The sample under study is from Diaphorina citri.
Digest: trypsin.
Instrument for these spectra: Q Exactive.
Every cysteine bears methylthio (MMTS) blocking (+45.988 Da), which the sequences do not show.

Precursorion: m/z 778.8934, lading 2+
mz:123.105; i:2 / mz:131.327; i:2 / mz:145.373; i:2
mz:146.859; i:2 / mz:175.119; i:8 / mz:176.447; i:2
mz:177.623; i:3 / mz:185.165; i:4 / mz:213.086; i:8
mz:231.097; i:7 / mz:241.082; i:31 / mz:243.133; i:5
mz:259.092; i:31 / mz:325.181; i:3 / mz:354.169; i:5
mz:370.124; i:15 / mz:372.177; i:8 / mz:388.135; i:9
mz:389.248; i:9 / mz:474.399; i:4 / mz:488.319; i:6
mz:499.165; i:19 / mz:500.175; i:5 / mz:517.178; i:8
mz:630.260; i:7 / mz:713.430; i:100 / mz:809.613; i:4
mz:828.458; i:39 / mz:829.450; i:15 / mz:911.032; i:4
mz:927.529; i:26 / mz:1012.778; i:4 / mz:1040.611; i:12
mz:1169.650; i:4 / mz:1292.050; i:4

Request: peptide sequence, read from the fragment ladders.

In neutral form, the 2+ precursor at m/z 778.8934 has a mass of 1555.772 Da.

y series | from C-terminus | start H2O + H+ (19.018):
y1 175.119: +156.101 = R
y3 389.248: +214.129 = tentatively L/I + T, order unknown
y4 488.319: +99.071 = V
y6 713.430: +225.111 = tentatively P + Q, order unknown
y7 828.458: +115.028 = D
y8 927.529: +99.071 = V
y9 1040.611: +113.082 = L/I
y10 1169.650: +129.039 = E
From the last y ion to the intact peptide (MH+): 387.13 = a gap, not read here

In the b series, reading runs from the N-terminus and begins at a proton (1.007):
b2 259.092: +258.085 = maybe E + E
b3 388.135: +129.043 = E
b4 517.178: +129.043 = E
b5 630.260: +113.082 = L/I

Putting the steps together: {258.085}EELVD{225.111}V{214.129}R. This is not a full sequence. Mass does not tell L from I, so L stands for either.

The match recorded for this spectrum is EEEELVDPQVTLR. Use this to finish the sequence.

258.085 Da is EE, whose residues add up to 258.085.
225.111 Da is PQ, whose residues add up to 225.111.
214.129 Da is TL, whose residues add up to 214.132.
The peptide's calculated mass is 1555.773 Da.

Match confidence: almost certain, 99%
Fragment matches:
  713.430 y6
  828.458 y7
  259.092 b2
  241.082 b2-H2O
  927.529 y8
  499.165 b4-H2O
  370.124 b3-H2O
  1040.611 y9
  388.135 b3
  389.248 y3
  175.119 y1
  517.178 b4
  372.177 internal EEL
  213.086 internal DP
  231.097 a2
  630.260 b5
  488.319 y4
  243.133 internal EL
  1169.650 y10